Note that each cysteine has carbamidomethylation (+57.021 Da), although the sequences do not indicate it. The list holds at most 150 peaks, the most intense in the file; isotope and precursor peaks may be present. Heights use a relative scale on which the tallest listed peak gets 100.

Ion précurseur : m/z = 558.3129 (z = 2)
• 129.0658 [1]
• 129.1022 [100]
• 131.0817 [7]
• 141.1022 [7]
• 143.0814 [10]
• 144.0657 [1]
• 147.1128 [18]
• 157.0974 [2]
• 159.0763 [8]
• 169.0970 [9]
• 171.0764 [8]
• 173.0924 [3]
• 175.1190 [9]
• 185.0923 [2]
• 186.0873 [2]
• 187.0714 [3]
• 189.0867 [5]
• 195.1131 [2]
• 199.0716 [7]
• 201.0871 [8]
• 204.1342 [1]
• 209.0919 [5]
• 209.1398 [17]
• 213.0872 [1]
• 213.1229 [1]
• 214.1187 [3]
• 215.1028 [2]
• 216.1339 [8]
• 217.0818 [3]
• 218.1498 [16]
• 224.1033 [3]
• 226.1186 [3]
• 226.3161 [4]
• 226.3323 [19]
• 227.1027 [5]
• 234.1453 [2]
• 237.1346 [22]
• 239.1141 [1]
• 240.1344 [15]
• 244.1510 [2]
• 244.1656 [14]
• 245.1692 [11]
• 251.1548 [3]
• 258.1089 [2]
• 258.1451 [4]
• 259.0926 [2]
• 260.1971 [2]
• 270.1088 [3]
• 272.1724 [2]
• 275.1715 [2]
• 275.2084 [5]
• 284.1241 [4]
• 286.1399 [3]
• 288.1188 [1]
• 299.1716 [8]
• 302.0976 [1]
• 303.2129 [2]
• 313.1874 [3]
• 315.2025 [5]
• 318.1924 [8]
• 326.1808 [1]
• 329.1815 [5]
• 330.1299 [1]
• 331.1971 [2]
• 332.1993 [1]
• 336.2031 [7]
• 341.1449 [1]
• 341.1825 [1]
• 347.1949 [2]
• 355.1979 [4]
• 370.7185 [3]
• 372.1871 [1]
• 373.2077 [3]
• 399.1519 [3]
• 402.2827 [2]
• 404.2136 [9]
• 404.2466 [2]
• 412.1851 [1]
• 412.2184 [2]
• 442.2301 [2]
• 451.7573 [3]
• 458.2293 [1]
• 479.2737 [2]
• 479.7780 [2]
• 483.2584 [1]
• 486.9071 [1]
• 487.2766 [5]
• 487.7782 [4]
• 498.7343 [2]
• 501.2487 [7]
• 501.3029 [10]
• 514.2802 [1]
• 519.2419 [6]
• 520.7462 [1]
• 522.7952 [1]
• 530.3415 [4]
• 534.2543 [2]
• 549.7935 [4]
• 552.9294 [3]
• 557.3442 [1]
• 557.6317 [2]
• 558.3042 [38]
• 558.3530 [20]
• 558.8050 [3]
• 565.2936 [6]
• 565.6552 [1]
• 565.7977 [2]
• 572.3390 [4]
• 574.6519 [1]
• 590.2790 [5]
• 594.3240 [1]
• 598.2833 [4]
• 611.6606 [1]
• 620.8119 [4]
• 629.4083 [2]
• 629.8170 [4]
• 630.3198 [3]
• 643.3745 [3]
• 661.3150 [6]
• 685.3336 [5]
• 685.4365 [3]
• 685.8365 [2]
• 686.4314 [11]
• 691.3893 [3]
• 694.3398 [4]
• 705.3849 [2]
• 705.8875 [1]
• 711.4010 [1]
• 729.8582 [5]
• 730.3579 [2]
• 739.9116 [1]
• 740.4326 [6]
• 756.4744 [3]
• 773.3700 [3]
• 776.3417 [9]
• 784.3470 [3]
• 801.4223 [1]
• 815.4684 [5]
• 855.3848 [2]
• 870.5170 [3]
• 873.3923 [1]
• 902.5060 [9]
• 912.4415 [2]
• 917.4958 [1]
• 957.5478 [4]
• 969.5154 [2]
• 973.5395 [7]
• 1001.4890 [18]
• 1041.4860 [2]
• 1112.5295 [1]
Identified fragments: {"143.0814": "b2", "175.1190": "y1", "214.1187": "b3", "303.2129": "y2", "402.2827": "y3", "412.1851": "b5-H2O", "451.7573": "y8²⁺", "487.2766": "y9²⁺", "487.7782": "y9²⁺+i", "514.2802": "y10-NH3²⁺", "522.7952": "y10²⁺", "530.3415": "y4", "549.7935": "p-NH3²⁺", "629.4083": "y5", "686.4314": "y6", "815.4684": "y7", "902.5060": "y8", "973.5395": "y9"}
Peptide: AAASEGVQVKR (confidence 90%)
Mods: none
Chemical formula: C46H82N16O16
Precursor error: +1.6 ppm
Explained intensity: 10%
Bonds covered: 10 of 10
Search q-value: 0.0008
Protein match: Methyl-CpG-binding protein 2 (Mecp2, Q00566)
Residues: 201-211
Measured neutral mass: 1114.611 Da
Likely co-fragmented peptide: ESAEEKPKDAADGEAK/3 at m/z 558.93, with y1 147.1128, b2 217.0818, y2 218.1498, b3 288.1188, y3 347.1949, y4 404.2136, y5 519.2419, y6 590.2790, y7 661.3150, y8 776.3417, y10 1001.4890

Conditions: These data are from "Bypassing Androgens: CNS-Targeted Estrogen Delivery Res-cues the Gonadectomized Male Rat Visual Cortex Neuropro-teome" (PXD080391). The sample is from Rattus norvegicus. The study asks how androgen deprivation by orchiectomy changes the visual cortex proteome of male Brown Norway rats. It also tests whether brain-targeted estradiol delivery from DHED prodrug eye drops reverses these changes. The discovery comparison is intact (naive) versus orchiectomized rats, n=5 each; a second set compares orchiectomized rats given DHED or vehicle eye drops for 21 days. Sample details: strain: Brown Norway; material: visual cortex; treatment: orchiectomy. Protein cleavage by trypsin. MS used: Orbitrap Exploris 480.